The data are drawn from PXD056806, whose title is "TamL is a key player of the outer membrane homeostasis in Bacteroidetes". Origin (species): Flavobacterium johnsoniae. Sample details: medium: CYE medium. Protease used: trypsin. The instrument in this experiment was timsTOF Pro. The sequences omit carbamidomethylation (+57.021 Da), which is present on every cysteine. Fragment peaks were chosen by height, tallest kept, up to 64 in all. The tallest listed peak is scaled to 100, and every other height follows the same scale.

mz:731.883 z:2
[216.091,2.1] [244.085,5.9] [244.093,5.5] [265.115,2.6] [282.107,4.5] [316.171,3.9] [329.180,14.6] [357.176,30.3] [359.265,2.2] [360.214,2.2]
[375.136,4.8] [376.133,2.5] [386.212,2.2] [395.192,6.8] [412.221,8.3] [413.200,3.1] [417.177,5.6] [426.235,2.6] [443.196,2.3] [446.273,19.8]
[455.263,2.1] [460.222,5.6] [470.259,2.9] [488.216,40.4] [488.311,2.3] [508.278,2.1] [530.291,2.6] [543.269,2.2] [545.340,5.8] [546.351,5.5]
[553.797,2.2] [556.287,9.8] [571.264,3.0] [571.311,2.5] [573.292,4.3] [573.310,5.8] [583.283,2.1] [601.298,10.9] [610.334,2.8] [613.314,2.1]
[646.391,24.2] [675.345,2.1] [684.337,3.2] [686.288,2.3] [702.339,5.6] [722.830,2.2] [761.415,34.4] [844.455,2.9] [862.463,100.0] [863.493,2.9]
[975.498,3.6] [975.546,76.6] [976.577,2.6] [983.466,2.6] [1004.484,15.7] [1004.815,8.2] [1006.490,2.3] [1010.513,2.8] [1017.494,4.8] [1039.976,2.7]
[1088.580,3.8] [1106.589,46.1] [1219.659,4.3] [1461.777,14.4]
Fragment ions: 446.27 (y4), 545.34 (y5), 646.39 (y6), 761.42 (y7), 862.46 (y8), 975.55 (y9), 1106.59 (y10), 553.80 (y10 2+), 1219.66 (y11), 610.33 (y11 2+), 244.09 (b3), 357.18 (b4), 488.22 (b5), 601.30 (b6), 1017.49 (b10), 844.46 (y8-H2O), 1088.58 (y10-H2O), 583.28 (b6-H2O), 684.34 (b7-H2O), 329.18 (a4), 460.22 (a5), 573.31 (a6), 316.17 (ALM internal)
Possible sequences:
  GDALMITDTVLASR (0.99)
PTMs: none; Molecular formula: C61H107N17O22S; Measured neutral mass: 1461.751 Da; Residues the ladder does not order: G1-A3, L11-R14